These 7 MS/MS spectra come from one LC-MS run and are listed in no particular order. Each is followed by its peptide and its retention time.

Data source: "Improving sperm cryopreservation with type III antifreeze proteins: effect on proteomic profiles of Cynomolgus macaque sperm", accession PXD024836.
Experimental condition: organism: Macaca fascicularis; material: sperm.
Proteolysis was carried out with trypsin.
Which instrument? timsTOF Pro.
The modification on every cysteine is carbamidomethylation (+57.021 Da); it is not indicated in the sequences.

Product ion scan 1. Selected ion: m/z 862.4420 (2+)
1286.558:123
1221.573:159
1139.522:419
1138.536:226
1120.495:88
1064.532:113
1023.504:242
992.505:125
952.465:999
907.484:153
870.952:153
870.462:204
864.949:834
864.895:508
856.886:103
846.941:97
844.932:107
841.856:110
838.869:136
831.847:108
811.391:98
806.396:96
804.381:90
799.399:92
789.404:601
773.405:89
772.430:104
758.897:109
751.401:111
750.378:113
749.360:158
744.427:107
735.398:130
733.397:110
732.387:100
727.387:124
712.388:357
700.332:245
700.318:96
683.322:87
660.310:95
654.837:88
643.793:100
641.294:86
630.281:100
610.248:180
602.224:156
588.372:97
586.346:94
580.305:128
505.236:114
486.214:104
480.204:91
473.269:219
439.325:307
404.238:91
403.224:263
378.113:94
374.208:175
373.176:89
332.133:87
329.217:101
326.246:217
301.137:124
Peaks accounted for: 326.246 = b(3) | 403.224 = y(3) | 439.325 = b(4) | 732.387 = y(6) | 744.427 = a(7) | 749.360 = y(13) 2+ | 772.430 = b(7) | 789.404 = y(7) | 952.465 = y(8) | 992.505 = b(9) | 1023.504 = y(9) | 1138.536 = y(10) | 1221.573 = y(11)-CH4SO
Top hit: IIVLM[+15.9949]DAYGSELVER (almost certain)
Elution time: 51.7 minutes

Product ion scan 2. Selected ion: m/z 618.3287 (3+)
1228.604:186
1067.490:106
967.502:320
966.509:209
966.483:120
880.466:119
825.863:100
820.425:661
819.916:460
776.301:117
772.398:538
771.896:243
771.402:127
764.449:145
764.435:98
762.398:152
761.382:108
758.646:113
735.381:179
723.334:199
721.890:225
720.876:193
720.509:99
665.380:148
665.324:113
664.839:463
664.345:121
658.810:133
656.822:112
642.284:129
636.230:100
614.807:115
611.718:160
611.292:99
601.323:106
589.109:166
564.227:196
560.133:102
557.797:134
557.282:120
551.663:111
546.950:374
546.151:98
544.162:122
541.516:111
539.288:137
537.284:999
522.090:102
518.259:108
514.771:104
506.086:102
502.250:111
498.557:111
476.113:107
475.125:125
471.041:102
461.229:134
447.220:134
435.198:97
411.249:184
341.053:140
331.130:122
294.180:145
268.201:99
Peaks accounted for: 294.180 = b(3)-H2O | 537.284 = y(4) | 614.807 = y(10) 2+ | 664.345 = y(11) 2+ | 665.380 = y(5) | 720.876 = y(12) 2+ | 762.398 = b(14)-H2O 2+ | 764.449 = y(6) | 771.402 = b(14) 2+ | 966.509 = y(8) | 1228.604 = y(10)
Top hit: TIPTLVDFSDVKPQHR (almost certain)
Elution time: 39.2 minutes

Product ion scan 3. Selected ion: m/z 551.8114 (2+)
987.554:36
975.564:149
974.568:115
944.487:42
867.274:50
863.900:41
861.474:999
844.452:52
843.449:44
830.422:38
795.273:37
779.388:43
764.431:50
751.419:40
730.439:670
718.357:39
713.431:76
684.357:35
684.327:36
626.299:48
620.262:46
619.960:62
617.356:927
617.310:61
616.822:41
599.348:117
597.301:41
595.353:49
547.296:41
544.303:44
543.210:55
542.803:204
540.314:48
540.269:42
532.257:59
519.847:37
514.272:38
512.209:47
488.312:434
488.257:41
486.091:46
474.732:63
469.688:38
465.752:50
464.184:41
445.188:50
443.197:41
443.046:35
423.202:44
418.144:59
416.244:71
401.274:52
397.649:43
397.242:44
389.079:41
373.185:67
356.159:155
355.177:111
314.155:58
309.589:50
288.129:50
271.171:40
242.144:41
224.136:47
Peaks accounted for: 224.136 = b(2)-H2O | 242.144 = b(2) | 271.171 = y(2)-NH3 | 355.177 = b(3)-H2O | 356.159 = b(3)-NH3 | 373.185 = b(3) | 488.312 = y(4) | 542.803 = p-H2O 2+ | 597.301 = b(5)-H2O | 599.348 = y(5)-H2O | 617.356 = y(5) | 684.327 = b(6)-H2O | 730.439 = y(6) | 843.449 = y(7)-H2O | 844.452 = y(7)-NH3 | 861.474 = y(7) | 974.568 = y(8)
Top hit: QLMLESIIR (almost certain)
Elution time: 51.8 minutes

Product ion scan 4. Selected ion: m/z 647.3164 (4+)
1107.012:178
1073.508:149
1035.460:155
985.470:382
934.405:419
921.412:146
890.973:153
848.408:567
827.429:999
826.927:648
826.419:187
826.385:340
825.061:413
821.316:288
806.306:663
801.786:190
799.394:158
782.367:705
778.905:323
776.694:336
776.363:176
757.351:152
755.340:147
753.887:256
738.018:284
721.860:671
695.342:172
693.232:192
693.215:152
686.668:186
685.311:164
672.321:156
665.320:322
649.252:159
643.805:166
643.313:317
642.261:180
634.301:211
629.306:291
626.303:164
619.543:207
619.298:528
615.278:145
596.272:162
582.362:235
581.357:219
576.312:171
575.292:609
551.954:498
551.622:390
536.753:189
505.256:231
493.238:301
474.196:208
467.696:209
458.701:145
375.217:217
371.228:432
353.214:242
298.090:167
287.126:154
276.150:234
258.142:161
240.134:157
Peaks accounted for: 258.142 = y(2)-H2O | 276.150 = y(2) | 353.214 = b(3)-H2O | 371.228 = b(3) | 375.217 = y(3) | 458.701 = b(7)-H2O 2+ | 474.196 = int. CIAE | 493.238 = y(8) 2+ | 536.753 = y(9) 2+ | 551.622 = y(14) 3+ | 551.954 = y(14) 3+ isotope | 575.292 = y(5) | 581.357 = int. PLLEK | 629.306 = b(10) 2+ | 665.320 = y(11) 2+ | 685.311 = b(11)-NH3 2+ | 721.860 = y(12) 2+ | 738.018 = b(18) 3+ | 782.367 = y(19) 3+ | 806.306 = b(6) | 825.061 = y(20) 3+ | 826.927 = y(14) 2+ | 827.429 = y(14) 2+ isotope | 848.408 = y(7) | 890.973 = y(15) 2+ | 934.405 = b(7) | 985.470 = y(8)
Top hit: LKECCDKPLLEKSHCIAEVEK (almost certain)
Elution time: 23.9 minutes

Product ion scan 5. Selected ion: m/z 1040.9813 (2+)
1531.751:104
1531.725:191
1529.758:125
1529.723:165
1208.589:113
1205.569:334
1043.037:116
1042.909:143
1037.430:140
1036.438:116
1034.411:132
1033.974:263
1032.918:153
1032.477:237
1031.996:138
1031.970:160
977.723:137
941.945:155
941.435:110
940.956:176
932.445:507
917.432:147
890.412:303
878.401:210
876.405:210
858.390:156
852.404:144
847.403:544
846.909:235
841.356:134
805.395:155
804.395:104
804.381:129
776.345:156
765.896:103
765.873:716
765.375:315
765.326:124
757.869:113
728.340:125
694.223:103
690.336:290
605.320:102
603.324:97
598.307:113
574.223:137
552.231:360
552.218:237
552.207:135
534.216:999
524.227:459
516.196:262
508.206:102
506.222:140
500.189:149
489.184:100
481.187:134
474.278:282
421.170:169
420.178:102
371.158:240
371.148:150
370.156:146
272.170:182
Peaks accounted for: 371.158 = b(4)-H2O | 474.278 = y(3) | 534.216 = b(5)-H2O | 552.231 = b(5) | 603.324 = y(4) | 765.375 = y(12) 2+ | 804.395 = y(6) | 846.909 = y(13) 2+ | 858.390 = b(8)-H2O | 876.405 = b(8) | 890.412 = y(14) 2+ | 932.445 = y(7) | 940.956 = y(15) 2+ | 1031.996 = p-H2O 2+ | 1032.477 = p-NH3 2+ | 1036.438 = b(9) | 1205.569 = y(9) | 1529.758 = y(12)
Top hit: EATSYPNLCLQNSEWLR (almost certain)
Elution time: 56.1 minutes

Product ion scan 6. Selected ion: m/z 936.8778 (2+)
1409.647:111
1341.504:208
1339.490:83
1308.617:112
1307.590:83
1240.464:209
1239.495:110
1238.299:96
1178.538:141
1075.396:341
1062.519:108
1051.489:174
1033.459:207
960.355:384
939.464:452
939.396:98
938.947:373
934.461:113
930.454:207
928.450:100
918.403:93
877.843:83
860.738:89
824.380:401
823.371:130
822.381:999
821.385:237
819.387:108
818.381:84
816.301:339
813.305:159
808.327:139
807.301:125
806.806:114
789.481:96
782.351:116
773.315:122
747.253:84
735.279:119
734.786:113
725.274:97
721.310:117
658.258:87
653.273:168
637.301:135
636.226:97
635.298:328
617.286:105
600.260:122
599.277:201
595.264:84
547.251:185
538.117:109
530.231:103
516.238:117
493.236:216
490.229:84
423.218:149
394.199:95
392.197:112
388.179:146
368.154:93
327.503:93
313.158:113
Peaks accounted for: 388.179 = b(3)-H2O | 392.197 = y(3) | 493.236 = y(4) | 516.238 = b(4)-H2O | 617.286 = b(5)-H2O | 635.298 = b(5) | 653.273 = y(5) | 725.274 = y(11)-H2O 2+ | 806.806 = y(12)-H2O 2+ | 807.301 = y(12)-NH3 2+ | 813.305 = y(6) | 960.355 = y(7) | 1075.396 = y(8) | 1339.490 = y(10)
Top hit: ELYQTYDFCCTNMK (almost certain)
Elution time: 38.5 minutes

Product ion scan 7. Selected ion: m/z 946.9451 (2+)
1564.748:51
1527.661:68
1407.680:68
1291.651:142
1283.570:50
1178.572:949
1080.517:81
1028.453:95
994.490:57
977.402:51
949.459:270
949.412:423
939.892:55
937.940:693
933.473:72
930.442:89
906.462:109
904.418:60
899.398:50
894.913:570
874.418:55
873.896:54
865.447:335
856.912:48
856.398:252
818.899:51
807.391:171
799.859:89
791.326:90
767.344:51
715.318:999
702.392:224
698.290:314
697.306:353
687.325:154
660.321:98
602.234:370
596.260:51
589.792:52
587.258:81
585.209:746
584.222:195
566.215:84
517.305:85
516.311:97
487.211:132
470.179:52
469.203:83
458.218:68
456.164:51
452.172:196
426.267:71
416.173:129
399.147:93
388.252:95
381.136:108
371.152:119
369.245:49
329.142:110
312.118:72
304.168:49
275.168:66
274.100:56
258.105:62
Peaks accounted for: 258.105 = b(2) | 274.100 = int. SAD | 275.168 = y(2) | 312.118 = b(3)-NH3 | 329.142 = b(3) | 388.252 = y(3) | 399.147 = b(4)-NH3 | 416.173 = b(4) | 469.203 = b(5)-H2O | 470.179 = b(5)-NH3 | 487.211 = b(5) | 516.311 = y(4) | 566.215 = int. SEYW | 584.222 = b(6)-H2O | 585.209 = b(6)-NH3 | 589.792 = y(9) 2+ | 602.234 = b(6) | 687.325 = a(7) | 697.306 = b(7)-H2O | 698.290 = b(7)-NH3 | 702.392 = y(5) | 715.318 = b(7) | 791.326 = int. PSEYWQ | 865.447 = y(6) | 899.398 = b(9) | 937.940 = p-H2O 2+ | 994.490 = y(7) | 1028.453 = b(10) | 1178.572 = y(9) | 1291.651 = y(10) | 1564.748 = y(13)
Top hit: QEASADLPSEYWQIQK (almost certain)
Elution time: 44.1 minutes